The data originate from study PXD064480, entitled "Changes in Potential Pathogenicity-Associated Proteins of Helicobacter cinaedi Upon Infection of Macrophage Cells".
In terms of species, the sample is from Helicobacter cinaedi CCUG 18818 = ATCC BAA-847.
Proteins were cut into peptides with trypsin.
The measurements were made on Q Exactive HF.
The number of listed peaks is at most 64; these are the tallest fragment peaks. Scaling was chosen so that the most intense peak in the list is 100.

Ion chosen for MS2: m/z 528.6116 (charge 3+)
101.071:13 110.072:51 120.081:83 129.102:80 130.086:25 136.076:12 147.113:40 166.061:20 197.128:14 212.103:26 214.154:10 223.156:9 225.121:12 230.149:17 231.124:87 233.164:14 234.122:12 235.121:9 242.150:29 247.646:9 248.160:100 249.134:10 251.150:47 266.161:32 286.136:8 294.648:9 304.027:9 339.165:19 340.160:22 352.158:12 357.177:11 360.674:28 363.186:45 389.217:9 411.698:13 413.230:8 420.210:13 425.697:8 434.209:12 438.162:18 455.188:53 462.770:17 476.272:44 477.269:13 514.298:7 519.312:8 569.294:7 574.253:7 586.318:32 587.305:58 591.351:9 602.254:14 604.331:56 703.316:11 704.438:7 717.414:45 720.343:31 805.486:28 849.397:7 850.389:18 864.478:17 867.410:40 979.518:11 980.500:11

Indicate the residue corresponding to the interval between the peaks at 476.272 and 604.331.
The residue matching the gap of 128.059 is glutamine (Q), residue mass 128.059.

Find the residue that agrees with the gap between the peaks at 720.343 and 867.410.
Gap 147.067: phenylalanine (F), residue mass 147.068.

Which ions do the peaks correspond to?
- 147.113: y1+ +K
- 248.160: y2+ +T
- 363.186: y3+ +D
- 476.272: y4+ +I
- 604.331: y5+ +Q
- 717.414: y6+ +I
- 864.478: y7+ +F
- 979.518: y8+ +D
- 266.161: b2+ +KH
- 720.343: b6+
- 360.674: b6++
- 867.410: b7+ +F
- 434.209: b7++
- 980.500: b8+ +I
- 129.102: y1-H2O+
- 130.086: y1-NH3+
- 230.149: y2-H2O+
- 586.318: y5-H2O+
- 249.134: b2-NH3+
- 587.305: b5-H2O+
- 294.648: b5-NH3++
- 703.316: b6-NH3+
- 352.158: b6-NH3++
- 849.397: b7-H2O+
- 850.389: b7-NH3+
- 425.697: b7-NH3++
- 212.103: int(PN)
- 214.154: int(IQ-CO)
- 235.121: int(HP)
- 242.150: int(IQ)
- 340.160: int(PNQ)
- 357.177: int(QID)
- 389.217: int(FIQ)
- 455.188: int(PNQD)
- 602.254: int(PNQDF)
- 101.071: Q immonium
- 110.072: H immonium
- 120.081: F immonium

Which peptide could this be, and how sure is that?
  KHPNQDFIQIDTK (99%)

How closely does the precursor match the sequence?
The computed m/z is 528.6107; the error is therefore +1.6 ppm.

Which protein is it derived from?
ATP-dependent Clp protease ATP-binding subunit ClpX (clpX, A0AAI8ML48), residues 239 to 251.

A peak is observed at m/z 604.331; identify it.
At m/z 604.331 the ion is y5+, which denotes the last 5 residues (QIDTK), charge 1+.